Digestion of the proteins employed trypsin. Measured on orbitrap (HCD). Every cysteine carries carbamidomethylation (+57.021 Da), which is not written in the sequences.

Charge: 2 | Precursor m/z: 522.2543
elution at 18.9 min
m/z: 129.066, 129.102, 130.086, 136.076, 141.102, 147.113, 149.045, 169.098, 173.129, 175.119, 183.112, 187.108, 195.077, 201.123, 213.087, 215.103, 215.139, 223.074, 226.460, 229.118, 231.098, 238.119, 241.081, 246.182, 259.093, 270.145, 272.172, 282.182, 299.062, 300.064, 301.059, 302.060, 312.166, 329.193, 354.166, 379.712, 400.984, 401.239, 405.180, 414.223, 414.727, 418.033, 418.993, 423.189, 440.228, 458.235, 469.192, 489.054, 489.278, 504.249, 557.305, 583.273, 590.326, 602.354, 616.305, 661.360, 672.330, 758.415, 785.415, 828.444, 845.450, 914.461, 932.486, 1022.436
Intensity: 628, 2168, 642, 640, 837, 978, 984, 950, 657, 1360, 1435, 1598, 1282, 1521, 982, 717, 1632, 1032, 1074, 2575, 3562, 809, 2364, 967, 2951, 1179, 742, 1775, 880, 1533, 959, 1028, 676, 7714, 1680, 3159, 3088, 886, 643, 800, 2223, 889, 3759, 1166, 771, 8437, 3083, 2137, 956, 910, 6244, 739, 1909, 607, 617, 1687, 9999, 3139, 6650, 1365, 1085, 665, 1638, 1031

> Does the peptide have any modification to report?
None.

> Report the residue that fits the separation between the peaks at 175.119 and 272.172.
Delta = 97.053; match: proline (P) (residue mass 97.053).

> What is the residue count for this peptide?
Number of residues: 9.

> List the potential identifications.
EELDVEGPR [99%]

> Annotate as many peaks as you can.
175.119 (y(1)) | 272.172 (y(2)) | 329.193 (y(3)) | 458.235 (y(4)) | 557.305 (y(5)) | 672.330 (y(6)) | 785.415 (y(7)) | 914.461 (y(8)) | 259.093 (b(2)) | 312.166 (y(3)-NH3) | 440.228 (y(4)-H2O) | 241.081 (b(2)-H2O) | 354.166 (b(3)-H2O) | 469.192 (b(4)-H2O) | 231.098 (a(2)) | 187.108 (int(DV-CO)) | 201.123 (int(LD-CO)) | 215.103 (int(DV)) | 229.118 (int(LD))

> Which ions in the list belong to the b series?
b2.

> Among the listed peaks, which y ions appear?
y1, y2, y3, y4, y5, y6, y7 and y8.

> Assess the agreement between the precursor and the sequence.
The theoretical value, m/z 522.2538, yields a relative error of +0.9 ppm.

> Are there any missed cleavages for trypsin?
Count: 0.